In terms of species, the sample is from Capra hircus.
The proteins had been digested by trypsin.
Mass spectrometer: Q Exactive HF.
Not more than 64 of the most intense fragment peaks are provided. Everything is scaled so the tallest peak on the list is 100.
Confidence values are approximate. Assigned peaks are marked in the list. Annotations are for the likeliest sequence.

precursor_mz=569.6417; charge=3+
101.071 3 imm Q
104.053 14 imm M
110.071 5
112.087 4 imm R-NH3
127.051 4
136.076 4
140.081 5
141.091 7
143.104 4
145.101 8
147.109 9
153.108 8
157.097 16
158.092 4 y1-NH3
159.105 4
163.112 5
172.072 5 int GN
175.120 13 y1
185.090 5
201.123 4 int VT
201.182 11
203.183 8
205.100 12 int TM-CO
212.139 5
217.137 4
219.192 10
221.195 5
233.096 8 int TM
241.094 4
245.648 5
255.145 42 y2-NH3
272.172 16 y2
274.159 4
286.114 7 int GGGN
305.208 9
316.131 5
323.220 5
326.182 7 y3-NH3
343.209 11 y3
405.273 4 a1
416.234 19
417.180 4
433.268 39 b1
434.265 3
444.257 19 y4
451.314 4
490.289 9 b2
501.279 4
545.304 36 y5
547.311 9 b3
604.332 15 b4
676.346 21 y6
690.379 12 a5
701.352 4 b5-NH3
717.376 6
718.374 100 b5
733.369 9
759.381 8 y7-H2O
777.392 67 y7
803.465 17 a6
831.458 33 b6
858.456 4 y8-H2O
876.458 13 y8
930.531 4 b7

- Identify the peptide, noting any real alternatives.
  [iTRAQ8plex]-QGGGNLVTMTTAPR, probability 0.99

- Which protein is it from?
  Amine oxidase (LOC102168295, A0A452DSW4), residues 203 to 216.

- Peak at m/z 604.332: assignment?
  m/z 604.332 = b4; the first 4 residues (QGGG), charge 1+.